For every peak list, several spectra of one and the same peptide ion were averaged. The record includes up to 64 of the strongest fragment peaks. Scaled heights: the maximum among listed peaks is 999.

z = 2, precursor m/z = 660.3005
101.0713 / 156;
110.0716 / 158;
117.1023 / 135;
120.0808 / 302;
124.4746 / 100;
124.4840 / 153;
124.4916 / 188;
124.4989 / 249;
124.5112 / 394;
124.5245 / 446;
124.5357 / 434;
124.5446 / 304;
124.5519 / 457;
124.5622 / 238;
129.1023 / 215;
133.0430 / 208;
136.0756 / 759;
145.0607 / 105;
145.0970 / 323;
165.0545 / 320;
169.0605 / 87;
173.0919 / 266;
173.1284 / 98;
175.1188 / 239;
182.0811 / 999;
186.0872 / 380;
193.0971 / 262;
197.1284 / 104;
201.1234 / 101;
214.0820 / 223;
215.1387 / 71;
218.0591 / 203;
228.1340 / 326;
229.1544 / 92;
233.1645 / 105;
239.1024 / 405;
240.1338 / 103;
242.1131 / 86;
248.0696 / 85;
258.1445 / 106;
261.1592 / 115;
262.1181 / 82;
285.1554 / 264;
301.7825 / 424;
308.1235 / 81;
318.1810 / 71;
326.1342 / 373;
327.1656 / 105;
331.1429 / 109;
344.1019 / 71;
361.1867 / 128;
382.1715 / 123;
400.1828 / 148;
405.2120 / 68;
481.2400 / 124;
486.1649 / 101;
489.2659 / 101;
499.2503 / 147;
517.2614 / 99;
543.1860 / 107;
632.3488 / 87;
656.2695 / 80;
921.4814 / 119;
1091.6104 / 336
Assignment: TASTGVFLGC(+57.02)SGY, probability 0.99
Formula: C57H86N14O20S
Explained intensity: 38%
Backbone bonds with an ion: 8 of 12
Species: Escherichia coli
Matched peaks:
120.0808	Imm-F
133.0430	Imm-C(cam)
136.0756	Imm-Y
145.0970	a2
173.0919	b2
182.0811	y1
239.1024	y2
240.1338	int TGV-H2O
242.1131	b3-H2O
258.1445	int TGV
308.1235	y3-H2O
318.1810	int FLG
326.1342	y3
331.1429	int LGC(+57.02)
400.1828	b5-H2O
405.2120	int TGVF
486.1649	y4
489.2659	a6
499.2503	b6-H2O
517.2614	b6
543.1860	y5
656.2695	y6

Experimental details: Origin (species): Escherichia coli. The peptide ions were fragmented by HCD.